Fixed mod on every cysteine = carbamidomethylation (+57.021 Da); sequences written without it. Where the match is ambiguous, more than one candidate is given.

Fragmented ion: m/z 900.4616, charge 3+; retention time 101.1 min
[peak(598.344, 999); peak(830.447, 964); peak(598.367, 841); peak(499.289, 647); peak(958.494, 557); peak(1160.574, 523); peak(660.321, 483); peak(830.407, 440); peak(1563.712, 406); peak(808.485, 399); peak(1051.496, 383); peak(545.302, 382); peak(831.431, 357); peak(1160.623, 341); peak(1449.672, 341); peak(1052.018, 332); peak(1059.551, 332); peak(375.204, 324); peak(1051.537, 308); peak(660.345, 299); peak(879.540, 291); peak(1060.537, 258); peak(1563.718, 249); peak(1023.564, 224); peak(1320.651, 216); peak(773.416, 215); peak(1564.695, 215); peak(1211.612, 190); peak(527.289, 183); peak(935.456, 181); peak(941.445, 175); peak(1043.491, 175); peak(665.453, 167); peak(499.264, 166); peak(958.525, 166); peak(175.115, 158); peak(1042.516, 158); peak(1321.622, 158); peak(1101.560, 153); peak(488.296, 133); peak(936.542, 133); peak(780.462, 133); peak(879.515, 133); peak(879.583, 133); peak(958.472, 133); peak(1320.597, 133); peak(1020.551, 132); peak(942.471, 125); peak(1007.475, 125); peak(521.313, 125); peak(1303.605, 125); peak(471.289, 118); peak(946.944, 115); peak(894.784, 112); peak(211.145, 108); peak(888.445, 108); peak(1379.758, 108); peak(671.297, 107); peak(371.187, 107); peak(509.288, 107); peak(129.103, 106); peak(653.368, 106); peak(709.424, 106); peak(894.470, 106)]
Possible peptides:
* VDKGVVPLAGSINECTTQGLDGLAER (confidence 50%)
* VDKGVVPLAGSLNECTTQGLDGLAER (confidence 50%)
Measured neutral mass: 2698.363 Da
Marked peaks for the first candidate: int. PL at 211.145, y3 at 375.204, a5 at 471.289, b5 at 499.289, y5-18 at 527.289, y5 at 545.302, b6 at 598.367, y6 at 660.321, y7 at 773.416, b8 at 808.485, y8 at 830.447, b9 at 879.540, precursor-18^3 at 894.470, precursor-17^3 at 894.784, b18^2 at 935.456, b10 at 936.542, y9 at 958.494, b11 at 1023.564, y10-17 at 1042.516, y20^2 at 1051.496, y10 at 1059.551, y11 at 1160.574, y12-17 at 1303.605, y12 at 1320.597, b14 at 1379.758, y13 at 1449.672, y14 at 1563.712

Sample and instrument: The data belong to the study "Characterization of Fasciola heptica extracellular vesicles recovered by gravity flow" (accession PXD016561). Sampled organism(s): Fasciola hepatica. Sample details: material: extracellular vesicles from excretory-secretory products; time: adult stage, 5 h culture; extract: gravity flow dialysis isolation. Digested with trypsin.